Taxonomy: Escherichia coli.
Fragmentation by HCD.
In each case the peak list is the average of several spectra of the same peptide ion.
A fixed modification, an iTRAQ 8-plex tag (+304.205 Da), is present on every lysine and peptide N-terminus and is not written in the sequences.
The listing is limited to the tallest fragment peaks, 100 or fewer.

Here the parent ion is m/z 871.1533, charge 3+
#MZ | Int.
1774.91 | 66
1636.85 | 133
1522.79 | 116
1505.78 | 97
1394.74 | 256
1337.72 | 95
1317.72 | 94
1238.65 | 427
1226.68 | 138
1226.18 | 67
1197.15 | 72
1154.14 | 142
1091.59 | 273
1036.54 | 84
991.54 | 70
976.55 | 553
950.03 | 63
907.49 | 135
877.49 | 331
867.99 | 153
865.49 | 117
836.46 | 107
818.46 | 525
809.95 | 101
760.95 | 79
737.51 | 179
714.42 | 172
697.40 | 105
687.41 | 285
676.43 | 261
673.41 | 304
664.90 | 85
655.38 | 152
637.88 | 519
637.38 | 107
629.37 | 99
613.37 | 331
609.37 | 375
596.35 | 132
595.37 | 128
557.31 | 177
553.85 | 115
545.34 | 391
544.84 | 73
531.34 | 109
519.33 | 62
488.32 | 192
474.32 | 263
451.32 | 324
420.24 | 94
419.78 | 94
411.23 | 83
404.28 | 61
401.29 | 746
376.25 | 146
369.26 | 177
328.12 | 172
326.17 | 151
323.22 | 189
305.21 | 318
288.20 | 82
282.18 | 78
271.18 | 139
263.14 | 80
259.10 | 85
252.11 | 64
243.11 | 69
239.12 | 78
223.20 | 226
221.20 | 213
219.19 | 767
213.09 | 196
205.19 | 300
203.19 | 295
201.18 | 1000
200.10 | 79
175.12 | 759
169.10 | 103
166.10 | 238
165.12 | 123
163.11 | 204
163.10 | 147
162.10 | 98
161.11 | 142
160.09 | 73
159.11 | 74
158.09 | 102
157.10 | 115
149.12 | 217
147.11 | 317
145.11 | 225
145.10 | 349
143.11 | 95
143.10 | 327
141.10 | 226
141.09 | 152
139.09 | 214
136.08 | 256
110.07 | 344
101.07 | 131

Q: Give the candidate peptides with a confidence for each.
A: KTHNQGVFDVYTPDILR
Conf.: 0.99

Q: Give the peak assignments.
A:
y1	175.12
y3	401.29
y8	976.55
b9^2	818.46
b6^2	637.88
y10	1238.65
b4^2	545.34
b5^2	609.37
imm. H	110.07
y7	877.49
y5	613.37
tag ion	305.21
b7^2	687.41
y9	1091.59
imm. Y	136.08
y12	1394.74
int. PD	213.09
b3^2	488.32
b1	737.51
b1^2	369.26
y6	714.42
b10^2	867.99
int. PDI	326.17
b15-17^2	1154.14
y2-17	271.18
y14	1636.85
y5-17	596.35
imm. Q	101.07
y5-18	595.37
precursor-17^3	865.49
y13	1522.79
int. GV	157.10
y6-17	697.40
y1-17	158.09
b9-17^2	809.95
b6-17^2	629.37
y13-17	1505.78
y11	1337.72
b2^2	419.78
y2	288.20
int. VY	263.14
b8^2	760.95
int. TH	239.12
b12-17^2	991.54
int. NQ	243.11
int. HN	252.11

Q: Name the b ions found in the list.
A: b1, b2, b3, b4, b5, b6, b7, b8, b9 and b10.

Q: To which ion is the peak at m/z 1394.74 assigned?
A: The peak at m/z 1394.74 comes from y12, that is, the last 12 residues (GVFDVYTPDILR), charge 1+.

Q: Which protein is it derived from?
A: Formate acetyltransferase 1 (pflB, P09373), residues 143 to 159.

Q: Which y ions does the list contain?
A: y1, y2, y3, y5, y6, y7, y8, y9, y10, y11, y12, y13 and y14.